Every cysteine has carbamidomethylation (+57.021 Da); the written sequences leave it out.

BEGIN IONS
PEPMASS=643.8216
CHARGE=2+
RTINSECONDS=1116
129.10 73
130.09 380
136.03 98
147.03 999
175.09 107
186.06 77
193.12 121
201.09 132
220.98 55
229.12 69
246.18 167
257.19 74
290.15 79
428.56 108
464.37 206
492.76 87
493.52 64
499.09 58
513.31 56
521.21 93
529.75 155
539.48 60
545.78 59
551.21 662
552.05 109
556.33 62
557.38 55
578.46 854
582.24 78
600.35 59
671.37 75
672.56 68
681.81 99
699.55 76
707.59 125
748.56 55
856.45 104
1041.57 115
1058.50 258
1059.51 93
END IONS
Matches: {"APAGTTTAGQAGGVQ": "90%"}
Modifications: none
Monoisotopic mass: 1285.6262 Da
Error: +1.9 ppm
Matched intensity: 34%
Bonds covered: 6 of 14
Precursor neutral mass: 1285.629 Da
Cleavage: one end was not made by the enzyme
Stretches of unproven order: A1-T6, G9-Q10, A11-G13
Explained peaks:
* 147.03 = y1
* 130.09 = y1-NH3
* 246.18 = y2
* 1041.57 = b13
* 856.45 = b10
* 582.24 = b7-H2O
* 671.37 = b8
* 129.10 = y1-H2O
* 229.12 = y2-NH3
* 600.35 = b7
* 499.09 = b6

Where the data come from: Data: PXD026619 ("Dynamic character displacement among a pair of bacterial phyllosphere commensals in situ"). The study covers Rhizobium sp. Leaf68 and Sphingomonas sp. Leaf257. Protease for the digest: trypsin. The measurements used Orbitrap Fusion as the mass spectrometer and HCD for fragmentation. Low-resolution MS/MS; allow 0.5 m/z on fragment masses.